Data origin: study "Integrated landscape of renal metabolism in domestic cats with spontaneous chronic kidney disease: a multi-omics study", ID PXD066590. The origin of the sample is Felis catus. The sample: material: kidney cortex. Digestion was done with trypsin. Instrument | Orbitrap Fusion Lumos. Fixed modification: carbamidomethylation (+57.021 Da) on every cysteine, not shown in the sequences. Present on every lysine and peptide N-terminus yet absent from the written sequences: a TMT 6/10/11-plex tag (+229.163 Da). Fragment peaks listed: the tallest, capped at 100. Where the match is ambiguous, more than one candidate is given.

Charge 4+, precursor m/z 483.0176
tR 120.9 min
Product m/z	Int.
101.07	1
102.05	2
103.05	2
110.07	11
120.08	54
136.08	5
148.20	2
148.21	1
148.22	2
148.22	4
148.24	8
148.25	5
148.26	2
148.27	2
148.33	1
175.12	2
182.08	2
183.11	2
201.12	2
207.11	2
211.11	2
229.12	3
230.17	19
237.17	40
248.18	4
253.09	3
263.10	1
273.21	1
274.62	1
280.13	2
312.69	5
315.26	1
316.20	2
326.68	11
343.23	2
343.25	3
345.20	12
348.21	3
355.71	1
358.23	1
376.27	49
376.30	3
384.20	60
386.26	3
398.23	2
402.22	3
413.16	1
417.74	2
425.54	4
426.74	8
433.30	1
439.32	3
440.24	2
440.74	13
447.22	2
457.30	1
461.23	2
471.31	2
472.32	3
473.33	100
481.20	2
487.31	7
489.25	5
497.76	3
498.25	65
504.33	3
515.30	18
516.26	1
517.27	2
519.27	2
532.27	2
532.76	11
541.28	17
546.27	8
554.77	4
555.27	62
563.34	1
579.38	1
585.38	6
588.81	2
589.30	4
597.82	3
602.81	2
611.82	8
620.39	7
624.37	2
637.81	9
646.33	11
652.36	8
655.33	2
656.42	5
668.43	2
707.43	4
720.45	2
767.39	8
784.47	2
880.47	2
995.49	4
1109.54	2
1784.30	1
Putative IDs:
1. N[+0.9840]GIHDLDNISFPK (firm)
Mods: deamidation on N1
Formula: C81[13C]8H139N19[15N]2O26
Calculated monoisotopic mass: 1928.0409 Da
Intensity explained: 76%
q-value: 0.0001
Neutral mass: 1928.041 Da
Fragment annotation:
m/z 376.27: y1
m/z 473.33: y2
m/z 237.17: y2++
m/z 620.39: y3
m/z 707.43: y4
m/z 345.20: b1
m/z 402.22: b2
m/z 515.30: b3
m/z 652.36: b4
m/z 326.68: b4++
m/z 767.39: b5
m/z 384.20: b5++
m/z 880.47: b6
m/z 440.74: b6++
m/z 995.49: b7
m/z 498.25: b7++
m/z 1109.54: b8
m/z 555.27: b8++
m/z 611.82: b9++
m/z 655.33: b10++
m/z 489.25: b7-H2O++
m/z 546.27: b8-H2O++
m/z 602.81: b9-H2O++
m/z 646.33: b10-H2O++
m/z 487.31: a3
m/z 624.37: a4
m/z 183.11: int. IS-H2O
m/z 201.12: int. IS
m/z 229.12: int. DL
m/z 253.09: int. HD
m/z 481.20: int. HDLD
m/z 110.07: Imm-H
m/z 120.08: Imm-F
m/z 230.17: cleaved tag